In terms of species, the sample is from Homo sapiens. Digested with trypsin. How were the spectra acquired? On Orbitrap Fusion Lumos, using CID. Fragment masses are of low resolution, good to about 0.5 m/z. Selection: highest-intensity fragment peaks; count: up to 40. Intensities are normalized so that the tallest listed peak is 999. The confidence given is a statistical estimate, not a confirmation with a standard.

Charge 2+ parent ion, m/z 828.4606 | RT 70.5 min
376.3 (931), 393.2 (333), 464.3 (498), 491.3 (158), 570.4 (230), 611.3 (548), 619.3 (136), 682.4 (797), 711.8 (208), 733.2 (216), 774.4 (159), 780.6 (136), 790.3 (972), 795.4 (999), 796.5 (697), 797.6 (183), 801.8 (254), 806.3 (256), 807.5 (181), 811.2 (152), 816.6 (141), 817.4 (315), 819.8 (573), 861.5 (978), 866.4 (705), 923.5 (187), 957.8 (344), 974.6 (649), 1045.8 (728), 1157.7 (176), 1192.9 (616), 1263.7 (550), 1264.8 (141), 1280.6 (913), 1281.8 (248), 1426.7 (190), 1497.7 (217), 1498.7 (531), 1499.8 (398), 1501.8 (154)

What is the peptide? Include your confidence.
  (+229.16)-YAFALAGNQDK(+229.16) | 0.99

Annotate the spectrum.
mz,ion
376.3,y1
491.3,y2
619.3,y3
790.3,y5
861.5,y6
974.6,y7
1045.8,y8
1263.7,y10
393.2,b1
464.3,b2
611.3,b3
682.4,b4
795.4,b5
866.4,b6
923.5,b7
1280.6,b10
819.8,p-H2O++
1264.8,y10 iso1
1281.8,b10 iso1

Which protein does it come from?
Alpha-2-macroglobulin (A2M, P01023), residues 1152 to 1162.

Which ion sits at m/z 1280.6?
m/z 1280.6 is assigned as b10, that is, the first 10 residues (YAFALAGNQD), charge 1+.